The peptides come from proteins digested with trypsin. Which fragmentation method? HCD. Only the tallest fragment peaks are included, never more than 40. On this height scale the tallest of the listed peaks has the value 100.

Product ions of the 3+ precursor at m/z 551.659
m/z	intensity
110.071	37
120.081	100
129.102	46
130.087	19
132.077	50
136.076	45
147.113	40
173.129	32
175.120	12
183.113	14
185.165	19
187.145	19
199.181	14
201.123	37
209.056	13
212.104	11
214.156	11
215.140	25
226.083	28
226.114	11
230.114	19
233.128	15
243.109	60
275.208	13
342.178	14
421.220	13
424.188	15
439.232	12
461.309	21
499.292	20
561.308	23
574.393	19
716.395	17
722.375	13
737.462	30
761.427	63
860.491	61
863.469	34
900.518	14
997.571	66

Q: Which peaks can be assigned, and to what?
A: y1-H2O+ (129.102); y1-NH3+ (130.087); imm. Y (136.076); y1+ (147.113); a2+ (173.129); b2-H2O+ (183.113); b2+ (201.123); y2+ (275.208); int PYY (424.188); y4+ (461.309); y8++ (499.292); y5+ (574.393); y6+ (737.462); y7+ (900.518); y8+ (997.571)

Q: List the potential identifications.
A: VTQTLIPYYISVKK
Estimated confidence: almost certain

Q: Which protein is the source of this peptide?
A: Multimerin-1 (MMRN1, Q13201), residues 869 to 882.

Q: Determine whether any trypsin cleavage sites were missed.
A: 1, located after K13.

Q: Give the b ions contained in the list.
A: b2.